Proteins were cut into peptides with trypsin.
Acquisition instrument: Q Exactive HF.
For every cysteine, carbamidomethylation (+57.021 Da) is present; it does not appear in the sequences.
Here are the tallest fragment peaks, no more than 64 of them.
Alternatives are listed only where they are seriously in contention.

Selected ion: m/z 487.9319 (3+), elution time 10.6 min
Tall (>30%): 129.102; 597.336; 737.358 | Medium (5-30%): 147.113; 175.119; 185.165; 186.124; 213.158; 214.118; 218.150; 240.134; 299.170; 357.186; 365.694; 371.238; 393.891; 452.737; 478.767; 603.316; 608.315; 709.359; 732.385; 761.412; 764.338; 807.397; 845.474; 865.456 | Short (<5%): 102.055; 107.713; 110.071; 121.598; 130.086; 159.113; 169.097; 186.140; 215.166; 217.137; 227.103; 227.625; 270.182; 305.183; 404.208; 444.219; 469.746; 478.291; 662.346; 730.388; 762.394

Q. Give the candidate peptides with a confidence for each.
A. REAPPGEKPEPVR
Conf.: near certain
Other candidates: none close

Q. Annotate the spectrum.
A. 175.119: y1 | 371.238: y3 | 186.124: y3++ | 597.336: y5 | 299.170: y5++ | 357.186: b3 | 227.625: b4++ | 608.315: b6 | 737.358: b7 | 865.456: b8 | 709.359: a7 | 102.055: immonium E

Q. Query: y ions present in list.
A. y1, y3 and y5.

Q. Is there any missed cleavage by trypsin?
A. 1 missed: after R1.